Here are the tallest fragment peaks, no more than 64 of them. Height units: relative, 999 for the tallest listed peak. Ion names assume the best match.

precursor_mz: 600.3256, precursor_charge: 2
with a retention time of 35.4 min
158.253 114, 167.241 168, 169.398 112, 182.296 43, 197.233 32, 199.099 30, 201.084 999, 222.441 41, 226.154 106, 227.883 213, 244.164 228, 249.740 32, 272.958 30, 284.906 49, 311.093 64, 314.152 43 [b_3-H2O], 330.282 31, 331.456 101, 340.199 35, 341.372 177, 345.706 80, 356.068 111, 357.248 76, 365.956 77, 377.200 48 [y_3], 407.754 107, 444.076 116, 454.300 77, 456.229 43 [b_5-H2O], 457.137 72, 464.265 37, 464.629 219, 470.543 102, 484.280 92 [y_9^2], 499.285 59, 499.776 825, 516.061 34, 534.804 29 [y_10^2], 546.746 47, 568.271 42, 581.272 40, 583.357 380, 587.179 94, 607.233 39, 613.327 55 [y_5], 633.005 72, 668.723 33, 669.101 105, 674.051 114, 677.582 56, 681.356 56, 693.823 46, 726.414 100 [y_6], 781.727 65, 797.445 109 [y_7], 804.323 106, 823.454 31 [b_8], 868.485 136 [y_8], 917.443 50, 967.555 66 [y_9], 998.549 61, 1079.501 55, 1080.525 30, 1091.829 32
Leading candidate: MTVAALHVTEK [0.90]
Modifications: none | Chemical formula: C52H90N14O16S | Matched intensity: 11% | Protein: Large ribosomal subunit protein eL18 (RpL18, Q5UAS1) | Position in protein: 98-108 | Observed mass: 1198.637 Da | Order not shown by the fragments: H7-V8, T9-K11

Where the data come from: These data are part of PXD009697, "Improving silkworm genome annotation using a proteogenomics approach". This one is from Bombyx mori. The proteins underwent trypsin digestion. Tandem mass spectra were obtained on LTQ Orbitrap.